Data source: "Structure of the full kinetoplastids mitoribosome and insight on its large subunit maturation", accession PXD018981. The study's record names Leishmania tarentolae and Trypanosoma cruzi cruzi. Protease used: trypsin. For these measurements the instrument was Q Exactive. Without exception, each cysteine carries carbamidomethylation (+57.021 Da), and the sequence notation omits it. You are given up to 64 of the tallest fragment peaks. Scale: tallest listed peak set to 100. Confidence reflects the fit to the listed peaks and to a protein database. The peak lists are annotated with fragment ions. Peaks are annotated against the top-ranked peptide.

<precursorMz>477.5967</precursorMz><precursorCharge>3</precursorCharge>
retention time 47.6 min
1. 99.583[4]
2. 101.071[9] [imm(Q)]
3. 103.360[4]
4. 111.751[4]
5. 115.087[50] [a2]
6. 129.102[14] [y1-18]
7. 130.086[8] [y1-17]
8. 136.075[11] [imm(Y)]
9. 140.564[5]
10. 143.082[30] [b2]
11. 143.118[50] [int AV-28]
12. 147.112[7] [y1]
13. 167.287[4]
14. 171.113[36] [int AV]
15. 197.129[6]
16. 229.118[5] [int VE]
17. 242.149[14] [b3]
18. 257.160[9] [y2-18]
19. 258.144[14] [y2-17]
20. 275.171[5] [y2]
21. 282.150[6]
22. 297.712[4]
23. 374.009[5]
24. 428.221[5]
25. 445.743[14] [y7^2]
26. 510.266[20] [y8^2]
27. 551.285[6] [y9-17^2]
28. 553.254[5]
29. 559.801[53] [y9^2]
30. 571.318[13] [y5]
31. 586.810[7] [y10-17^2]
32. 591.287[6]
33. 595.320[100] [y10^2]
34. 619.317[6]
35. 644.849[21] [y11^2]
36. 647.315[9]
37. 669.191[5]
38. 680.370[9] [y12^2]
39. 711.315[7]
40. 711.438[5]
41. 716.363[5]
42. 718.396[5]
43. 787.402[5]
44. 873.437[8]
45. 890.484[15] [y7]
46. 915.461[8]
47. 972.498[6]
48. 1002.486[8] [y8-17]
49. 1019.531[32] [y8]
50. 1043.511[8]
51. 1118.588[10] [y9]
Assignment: AAVAVEYRPAQQK [99%]
Formula: C63H103N19O19
Explained intensity: 81%
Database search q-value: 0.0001
Neutral mass: 1429.768 Da
Stretches of unproven order: Y7-R8, P9-Q11